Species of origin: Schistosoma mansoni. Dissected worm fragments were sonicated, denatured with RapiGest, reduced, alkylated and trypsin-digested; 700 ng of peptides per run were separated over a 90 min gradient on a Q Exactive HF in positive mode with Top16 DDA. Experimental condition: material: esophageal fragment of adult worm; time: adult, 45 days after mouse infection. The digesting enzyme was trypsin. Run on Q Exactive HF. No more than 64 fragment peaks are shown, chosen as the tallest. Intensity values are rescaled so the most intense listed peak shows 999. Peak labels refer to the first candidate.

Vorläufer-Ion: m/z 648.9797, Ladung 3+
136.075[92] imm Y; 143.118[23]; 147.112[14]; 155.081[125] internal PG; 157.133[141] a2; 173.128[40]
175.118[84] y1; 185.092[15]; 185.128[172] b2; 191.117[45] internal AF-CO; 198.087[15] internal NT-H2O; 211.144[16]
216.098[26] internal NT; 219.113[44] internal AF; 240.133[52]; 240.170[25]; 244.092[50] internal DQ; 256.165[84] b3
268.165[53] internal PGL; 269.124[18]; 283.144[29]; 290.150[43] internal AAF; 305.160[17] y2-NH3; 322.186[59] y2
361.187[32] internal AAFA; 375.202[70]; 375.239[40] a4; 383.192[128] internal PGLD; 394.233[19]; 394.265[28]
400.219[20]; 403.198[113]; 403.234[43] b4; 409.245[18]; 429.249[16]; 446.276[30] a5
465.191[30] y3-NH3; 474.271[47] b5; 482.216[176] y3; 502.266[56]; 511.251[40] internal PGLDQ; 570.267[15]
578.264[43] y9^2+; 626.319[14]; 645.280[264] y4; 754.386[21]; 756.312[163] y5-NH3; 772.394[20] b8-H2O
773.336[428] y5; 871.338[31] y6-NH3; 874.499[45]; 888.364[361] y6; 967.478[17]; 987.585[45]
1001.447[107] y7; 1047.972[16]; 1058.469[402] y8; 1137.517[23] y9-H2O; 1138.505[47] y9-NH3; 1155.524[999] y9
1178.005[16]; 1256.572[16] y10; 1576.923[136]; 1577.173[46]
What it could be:
1) LAAFANTTPGLDQYC(+57.02)FR [firm]
Molecular formula: C87H129N23O26S | Precursor error: -1.4 ppm | Backbone bonds with an ion: 14 of 16 | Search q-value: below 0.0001 | Observed mass: 1943.917 Da